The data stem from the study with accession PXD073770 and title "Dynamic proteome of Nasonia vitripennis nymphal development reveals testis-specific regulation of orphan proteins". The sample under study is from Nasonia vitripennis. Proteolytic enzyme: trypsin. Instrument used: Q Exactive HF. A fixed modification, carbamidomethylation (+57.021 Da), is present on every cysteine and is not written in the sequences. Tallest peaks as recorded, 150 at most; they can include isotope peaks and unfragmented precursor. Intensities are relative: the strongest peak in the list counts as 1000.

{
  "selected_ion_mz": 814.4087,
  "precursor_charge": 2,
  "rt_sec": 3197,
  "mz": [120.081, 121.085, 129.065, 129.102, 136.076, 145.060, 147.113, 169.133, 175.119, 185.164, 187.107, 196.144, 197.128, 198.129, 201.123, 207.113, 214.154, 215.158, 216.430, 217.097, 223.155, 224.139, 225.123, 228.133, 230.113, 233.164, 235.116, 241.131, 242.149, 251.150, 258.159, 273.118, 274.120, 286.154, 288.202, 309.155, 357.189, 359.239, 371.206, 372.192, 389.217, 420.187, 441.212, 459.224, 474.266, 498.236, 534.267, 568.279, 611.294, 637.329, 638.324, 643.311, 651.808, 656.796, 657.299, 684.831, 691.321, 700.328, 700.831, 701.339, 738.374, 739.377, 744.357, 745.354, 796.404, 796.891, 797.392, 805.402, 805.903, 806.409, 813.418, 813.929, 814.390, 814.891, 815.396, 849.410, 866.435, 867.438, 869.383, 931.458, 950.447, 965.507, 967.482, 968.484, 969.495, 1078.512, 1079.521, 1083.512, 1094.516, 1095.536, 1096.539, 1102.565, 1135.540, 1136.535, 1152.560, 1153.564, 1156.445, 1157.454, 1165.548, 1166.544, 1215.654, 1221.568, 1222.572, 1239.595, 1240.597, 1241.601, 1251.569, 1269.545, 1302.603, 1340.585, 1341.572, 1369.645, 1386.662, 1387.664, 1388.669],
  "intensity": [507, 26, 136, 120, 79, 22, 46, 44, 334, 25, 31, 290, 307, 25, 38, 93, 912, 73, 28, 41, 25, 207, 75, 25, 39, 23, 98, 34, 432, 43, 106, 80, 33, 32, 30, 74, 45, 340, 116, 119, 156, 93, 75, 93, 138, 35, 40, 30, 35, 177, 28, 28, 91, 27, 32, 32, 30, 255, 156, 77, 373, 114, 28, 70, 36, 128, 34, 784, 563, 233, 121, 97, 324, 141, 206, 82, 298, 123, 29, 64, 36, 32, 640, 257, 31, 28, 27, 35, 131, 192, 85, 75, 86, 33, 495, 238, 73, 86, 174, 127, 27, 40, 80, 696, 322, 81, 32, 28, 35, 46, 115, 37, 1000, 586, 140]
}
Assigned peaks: y1 = 175.119 | y2 = 288.202 | y3 = 359.239 | y4 = 474.266 | y5 = 637.329 | y6 = 738.374 | y7 = 866.435 | y8 = 967.482 | y9 = 1095.536 | y10 = 1152.560 | y11 = 1239.595 | y12 = 1386.662 | b2 = 242.149 | b3 = 389.217 | y7-17 = 849.410 | y8-17 = 950.447 | y9-17 = 1078.512 | y10-17 = 1135.540 | y11-17 = 1222.572 | y11-18^2+ = 611.294 | y12-17 = 1369.645 | y12-18^2+ = 684.831 | b2-18 = 224.139 | b2-17 = 225.123 | b3-18 = 371.206 | b3-17 = 372.192 | b4-17 = 459.224 | b7-17 = 745.354 | b11-18 = 1251.569 | a2 = 214.154 | prec-18^2+ = 805.402 | int SG = 145.060 | int QT = 230.113 | int SGQ = 273.118 | int FSGQ = 420.187 | F immonium = 120.081 | Y immonium = 136.076 | F immonium iso1 = 121.085 | a2 iso1 = 215.158 | int SGQ iso1 = 274.120 | y6 iso1 = 739.377 | prec-18^2+ iso1 = 805.903 | prec-18^2+ iso2 = 806.409 | y7 iso1 = 867.438 | y8 iso1 = 968.484 | y8 iso2 = 969.495 | y9-17 iso1 = 1079.521 | y9 iso1 = 1096.539 | y10-17 iso1 = 1136.535 | y10 iso1 = 1153.564 | y11 iso1 = 1240.597 | y11 iso2 = 1241.601 | y12 iso1 = 1387.664 | y12 iso2 = 1388.669
Peptide call: QIFSGQTQTYDAIR
Probability: 0.99
Molecular formula: C71H110N20O24
Monoisotopic mass: 1626.8002 Da
Precursor error: +1.6 ppm
Intensity explained: 71%
Bonds covered: 12 of 13
Taxon: Nasonia vitripennis
Neutral mass: 1626.803 Da
Residues the ladder does not order: Q1-I2